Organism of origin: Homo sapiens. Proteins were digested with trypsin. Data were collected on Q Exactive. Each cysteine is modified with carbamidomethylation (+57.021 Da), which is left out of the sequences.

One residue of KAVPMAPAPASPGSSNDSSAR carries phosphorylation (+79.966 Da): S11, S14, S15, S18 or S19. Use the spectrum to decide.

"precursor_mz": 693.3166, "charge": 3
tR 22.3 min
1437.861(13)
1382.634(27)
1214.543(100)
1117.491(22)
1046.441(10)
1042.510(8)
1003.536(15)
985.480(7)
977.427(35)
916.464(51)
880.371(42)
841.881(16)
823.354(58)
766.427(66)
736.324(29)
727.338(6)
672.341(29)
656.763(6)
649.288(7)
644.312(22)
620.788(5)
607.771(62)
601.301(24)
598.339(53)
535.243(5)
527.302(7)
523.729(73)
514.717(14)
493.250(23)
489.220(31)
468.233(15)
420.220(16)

KAVPMAPAPAS(ph)PGSSNDSSAR, with S11 as the site. y8 at 823.354, y9 at 880.371 and y10 at 977.427: consistent with S11, not with S14. S11, not S15, is consistent with y8 at 823.354, y9 at 880.371 and y10 at 977.427. On the basis of y8 at 823.354, y9 at 880.371 and y10 at 977.427, the site that fits is S11, not S18.

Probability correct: 99%
Annotated peaks: 420.220 y4, 535.243 y5, 649.288 y6, 736.324 y7, 823.354 y8, 880.371 y9, 977.427 y10, 489.220 y10^2, 656.763 y13^2, 527.302 b5, 598.339 b6, 766.427 b8, 1046.441 y11-H3PO4, 523.729 y11-H3PO4^2, 1117.491 y12-H3PO4, 1214.543 y13-H3PO4, 607.771 y13-H3PO4^2, 1382.634 y15-H3PO4, 727.338 y16-H3PO4^2, 1003.536 b11-H3PO4